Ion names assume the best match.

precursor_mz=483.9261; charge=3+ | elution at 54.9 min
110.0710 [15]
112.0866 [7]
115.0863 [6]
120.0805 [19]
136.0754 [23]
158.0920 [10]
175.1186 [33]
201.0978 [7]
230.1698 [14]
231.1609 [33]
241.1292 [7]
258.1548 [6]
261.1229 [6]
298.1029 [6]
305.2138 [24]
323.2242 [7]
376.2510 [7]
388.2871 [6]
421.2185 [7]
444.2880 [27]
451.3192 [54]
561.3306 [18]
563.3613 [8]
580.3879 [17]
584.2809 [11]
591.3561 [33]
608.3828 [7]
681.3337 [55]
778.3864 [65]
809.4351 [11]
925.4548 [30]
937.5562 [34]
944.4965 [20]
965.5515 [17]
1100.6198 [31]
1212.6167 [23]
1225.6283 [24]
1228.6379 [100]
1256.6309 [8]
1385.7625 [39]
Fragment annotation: 175.1186 y(1), 231.1609 b(1)^2, 608.3828 b(2), 965.5515 b(5), 158.0920 y(1)-17, 258.1548 y(2)-64, 421.2185 y(3)-64, 584.2809 y(4)-64, 681.3337 y(5)-64, 778.3864 y(6)-64, 925.4548 y(7)-64, 591.3561 b(2)-17, 580.3879 a(2), 937.5562 a(5), 112.0866 immonium R-17, 120.0805 immonium F, 136.0754 immonium Y, 305.2138 cleaved tag
Best hit: [+304.2071]-RFPPYYM[+15.9949]R (confidence 0.99)
Theoretical neutral mass: 1448.7559 Da
Matched intensity: 49%
Cleavages seen: 4 of 7
From protein: Y-box-binding protein 1 (Ybx1, P62960)
Protein positions: 190-197
Organism: Mus musculus
Observed mass: 1448.756 Da
Residues whose order the peaks leave open: P3-Y5, Y6-M7

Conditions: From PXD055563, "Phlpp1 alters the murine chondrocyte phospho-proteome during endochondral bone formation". The sample analysed here came from Mus musculus. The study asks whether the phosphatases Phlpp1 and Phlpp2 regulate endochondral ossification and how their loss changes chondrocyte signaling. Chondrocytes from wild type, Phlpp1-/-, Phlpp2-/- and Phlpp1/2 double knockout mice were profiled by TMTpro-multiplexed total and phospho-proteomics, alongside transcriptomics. The sample: material: chondrocytes; extract: total protein (unenriched); fraction: 10. The protease here was trypsin. Data acquired on Orbitrap Fusion Lumos.